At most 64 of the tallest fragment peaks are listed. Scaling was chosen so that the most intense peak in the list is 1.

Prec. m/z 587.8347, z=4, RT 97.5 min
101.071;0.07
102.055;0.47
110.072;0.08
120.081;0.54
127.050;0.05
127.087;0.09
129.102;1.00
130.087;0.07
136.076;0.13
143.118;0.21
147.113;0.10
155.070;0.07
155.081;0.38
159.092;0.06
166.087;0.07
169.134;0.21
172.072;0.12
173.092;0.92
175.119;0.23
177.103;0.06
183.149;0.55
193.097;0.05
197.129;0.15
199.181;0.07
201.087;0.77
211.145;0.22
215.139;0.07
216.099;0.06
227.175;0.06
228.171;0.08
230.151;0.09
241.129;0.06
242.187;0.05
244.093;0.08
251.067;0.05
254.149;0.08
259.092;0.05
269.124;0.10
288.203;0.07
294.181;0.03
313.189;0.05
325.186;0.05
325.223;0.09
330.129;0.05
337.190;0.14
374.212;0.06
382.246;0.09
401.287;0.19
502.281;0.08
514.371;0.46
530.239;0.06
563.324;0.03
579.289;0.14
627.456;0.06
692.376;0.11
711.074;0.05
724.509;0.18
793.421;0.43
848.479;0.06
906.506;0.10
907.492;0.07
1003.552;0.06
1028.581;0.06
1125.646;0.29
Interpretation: AQ[+0.9840]EPVKGPVSTKPGSC[+57.0215]PIILIR (0.80); else AQEPVKGPVSTKPGSC[+57.0215]PIILIR selected as M+1 (0.05)
A deamidated peptide is hard to tell from a heavier isotope of the unmodified one.
Neutral mass: 2347.310 Da
Peaks accounted for (best match):
102.055	Imm-E
173.092	a2
175.119	y1
201.087	b2
254.149	int. GPV
288.203	y2
325.223	int. PVK
330.129	b3
382.246	int. PVKG
401.287	y3
514.371	y4
563.324	y10(2+)
627.456	y5
724.509	y6
907.492	b9
1125.646	y10

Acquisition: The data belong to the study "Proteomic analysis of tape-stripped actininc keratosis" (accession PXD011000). The sample material stems from Homo sapiens. Conditions of this sample: material: skin stratum corneum (tape strip); clinical group: actinic keratosis lesion. The proteins underwent trypsin digestion. Instrument: Q Exactive (fragmentation by HCD).